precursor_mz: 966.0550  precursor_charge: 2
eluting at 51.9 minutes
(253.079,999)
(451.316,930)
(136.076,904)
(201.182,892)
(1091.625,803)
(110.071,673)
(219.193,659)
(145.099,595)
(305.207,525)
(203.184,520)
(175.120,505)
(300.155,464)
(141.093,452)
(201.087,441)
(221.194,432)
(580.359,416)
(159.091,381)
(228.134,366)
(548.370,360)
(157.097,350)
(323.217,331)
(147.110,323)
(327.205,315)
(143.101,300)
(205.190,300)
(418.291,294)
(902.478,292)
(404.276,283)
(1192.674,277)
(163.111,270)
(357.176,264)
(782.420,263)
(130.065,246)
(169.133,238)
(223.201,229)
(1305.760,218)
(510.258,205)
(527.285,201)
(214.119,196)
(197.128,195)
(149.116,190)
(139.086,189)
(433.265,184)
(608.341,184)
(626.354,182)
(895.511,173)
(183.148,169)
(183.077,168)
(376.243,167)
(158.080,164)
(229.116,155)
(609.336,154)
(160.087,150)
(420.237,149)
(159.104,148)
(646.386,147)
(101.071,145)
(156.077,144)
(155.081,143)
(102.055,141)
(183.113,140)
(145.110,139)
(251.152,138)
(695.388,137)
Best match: EAVLNVLTPVLSDEK[+304.2054]
Conf.: very high
Mods: an iTRAQ 8-plex tag on K15 | Monoisotopic mass: 1930.0930 Da | Error: +1.3 ppm | Backbone bonds with an ion: 11 of 14 | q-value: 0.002
Fragment ions:
- a1, 102.055
- b2-H2O, 183.077
- b2, 201.087
- b3, 300.155
- internal-VLN, 327.205
- y1, 451.316
- b5-NH3, 510.258
- b5, 527.285
- y2, 580.359
- b6-H2O, 608.341
- b6, 626.354
- y3, 695.388
- y4, 782.420
- y5, 895.511
- y7, 1091.625
- y8, 1192.674
- y9, 1305.760

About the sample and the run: The sample comes from Penaeus vannamei. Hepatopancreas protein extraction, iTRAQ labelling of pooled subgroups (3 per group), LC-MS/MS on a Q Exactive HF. Experimental condition: material: hepatopancreas; treatment: white spot syndrome virus infection; time: 12 h post infection. Enzymatic digestion was performed using trypsin. Which instrument? Q Exactive HF.